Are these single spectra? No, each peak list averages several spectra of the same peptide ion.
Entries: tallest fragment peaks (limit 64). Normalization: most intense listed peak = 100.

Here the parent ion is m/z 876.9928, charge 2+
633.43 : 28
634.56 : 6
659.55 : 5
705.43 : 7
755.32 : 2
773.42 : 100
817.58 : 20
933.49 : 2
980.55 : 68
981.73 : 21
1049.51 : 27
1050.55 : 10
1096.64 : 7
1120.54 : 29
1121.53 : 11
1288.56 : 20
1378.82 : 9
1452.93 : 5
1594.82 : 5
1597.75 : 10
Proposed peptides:
#1 (tmt)-ADIEDYLASVAK(tmt) (high)
Calculated mass: 1751.9711 Da | Matched intensity: 88% | Bond coverage: 5 of 11 | Stretches of unproven order: D2-D5, S9-K12
Peak identities: 633.43 (y4), 817.58 (y6), 980.55 (y7), 1452.93 (y11), 773.42 (b5), 1049.51 (b7), 1120.54 (b8), 755.32 (b5-H2O), 1288.56 (b10-H2O), 634.56 (y4+i), 981.73 (y7+i), 1050.55 (b7+i), 1121.53 (b8+i)

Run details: Taxon: Zea mays. MS/MS fragmentation: CID. The fragment scans are low resolution (about ±0.5 m/z).